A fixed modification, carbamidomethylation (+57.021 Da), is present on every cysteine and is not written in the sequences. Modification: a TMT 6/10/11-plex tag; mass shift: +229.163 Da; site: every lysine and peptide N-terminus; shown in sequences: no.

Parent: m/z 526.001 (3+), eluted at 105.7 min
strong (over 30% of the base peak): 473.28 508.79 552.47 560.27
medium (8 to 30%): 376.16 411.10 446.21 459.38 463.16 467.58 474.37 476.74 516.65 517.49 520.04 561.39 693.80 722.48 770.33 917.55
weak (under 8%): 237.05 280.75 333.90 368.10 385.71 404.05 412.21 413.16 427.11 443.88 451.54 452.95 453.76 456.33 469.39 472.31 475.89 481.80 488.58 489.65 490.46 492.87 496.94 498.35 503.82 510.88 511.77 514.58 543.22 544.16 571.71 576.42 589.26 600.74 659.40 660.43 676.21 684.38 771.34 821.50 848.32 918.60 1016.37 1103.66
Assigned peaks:
y2(2+)	237.05
y1	376.16
b6(2+)	385.71
b2	456.33
b7(2+)	459.38
y2	473.28
y2 13C	474.37
b8(2+)	508.79
parent-H2O(3+)	520.04
b9(2+)	552.47
y3	560.27
y3 13C	561.39
y4	659.40
y4 13C	660.43
b6	770.33
b6 13C	771.34
b7	917.55
b7 13C	918.60
b9	1103.66
Candidate sequences:
- IIGSGIFVSPK | 99%
Modified residues: only the fixed ones
Calculated mass: 1574.9802 Da
Matched intensity: 57%
Bonds covered: 6 of 10
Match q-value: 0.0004
From protein: Large neutral amino acids transporter small subunit 2 (Slc7a8, Q9QXW9)
Position in protein: 52-62
Organism: Mus musculus
Observed mass: 1574.981 Da
Peptide ends: one end was not made by the enzyme

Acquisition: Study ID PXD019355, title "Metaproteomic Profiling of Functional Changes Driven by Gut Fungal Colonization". Taxon: Mus musculus. The sample: material: jejunal tissue. The digesting enzyme was trypsin. MS2 spectra: CID, acquired on Orbitrap Fusion Lumos. Fragments were measured at unit resolution, so match them within 0.5 m/z.